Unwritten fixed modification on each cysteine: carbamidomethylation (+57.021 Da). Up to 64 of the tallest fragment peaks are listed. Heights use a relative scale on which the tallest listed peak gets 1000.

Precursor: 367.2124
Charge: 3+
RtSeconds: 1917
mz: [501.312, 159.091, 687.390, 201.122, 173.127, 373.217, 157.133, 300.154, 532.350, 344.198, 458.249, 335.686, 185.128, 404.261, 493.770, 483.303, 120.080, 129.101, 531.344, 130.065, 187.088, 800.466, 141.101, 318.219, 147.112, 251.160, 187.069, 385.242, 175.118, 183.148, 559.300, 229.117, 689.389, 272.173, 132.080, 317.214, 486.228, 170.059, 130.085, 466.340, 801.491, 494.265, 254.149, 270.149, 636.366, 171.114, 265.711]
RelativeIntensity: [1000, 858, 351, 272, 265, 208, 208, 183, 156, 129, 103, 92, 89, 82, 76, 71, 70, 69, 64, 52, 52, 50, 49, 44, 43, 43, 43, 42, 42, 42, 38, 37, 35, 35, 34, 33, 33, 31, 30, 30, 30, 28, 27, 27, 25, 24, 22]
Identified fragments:
- 147.11: y1 +K
- 404.26: y3 +TR
- 501.31: y4 +P
- 251.16: y4 2+
- 687.39: y5 +W
- 344.20: y5 2+
- 800.47: y6 +I
- 458.25: y7 2+ +D
- 493.77: y8 2+ +A
- 185.13: b2 +LA
- 300.15: b3 +D
- 129.10: y1-H2O
- 130.09: y1-NH3
- 483.30: y4-H2O
- 335.69: y5-NH3 2+
- 157.13: a2
- 187.07: int AD
- 201.12: int DI-CO
- 229.12: int DI
- 159.09: imm W
Sequence: LADIWPTRK [0.99]
Theoretical neutral mass: 1098.6186 Da
Intensity explained: 71%
Backbone bonds with an ion: 7 of 8
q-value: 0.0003
Source protein: Cytoplasmic aconitate hydratase (aco-1, Q23500)
Residues: 584-592
Taxon: Caenorhabditis elegans
Residues the ladder does not order: T7-R8

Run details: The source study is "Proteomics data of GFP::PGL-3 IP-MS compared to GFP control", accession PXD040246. The sample was taken from Caenorhabditis elegans. The protein sample was treated with trypsin for digestion. Instrument used: Orbitrap Exploris 480. Fragmentation used: HCD.